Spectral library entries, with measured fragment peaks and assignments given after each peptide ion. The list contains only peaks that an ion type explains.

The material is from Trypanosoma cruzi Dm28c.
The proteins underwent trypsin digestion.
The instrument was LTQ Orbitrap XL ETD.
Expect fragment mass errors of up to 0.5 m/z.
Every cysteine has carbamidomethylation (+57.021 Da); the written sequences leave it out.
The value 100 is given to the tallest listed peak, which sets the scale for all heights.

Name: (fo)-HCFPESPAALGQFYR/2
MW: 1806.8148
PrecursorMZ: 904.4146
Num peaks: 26
308.14 11 b2-H2O
326.06 19 b2
455.23 9 b3-H2O
473.25 14 b3
485.35 6 y3
668.45 5 y12²⁺
670.40 26 y5
699.30 6 b5
768.42 12 b6-H2O
783.53 21 y6
784.52 8 y6 iso1
786.36 13 b6
854.40 17 y7
855.50 6 y7 iso1
954.23 5 b8
1022.56 59 y9
1023.57 28 y9 iso1
1025.52 5 b9
1109.61 30 y10
1110.64 13 y10 iso1
1138.40 12 b10
1238.67 6 y11
1335.65 100 y12
1336.64 58 y12 iso1
1482.72 23 y13
1483.66 18 y13 iso1
Estimated probability: 0.85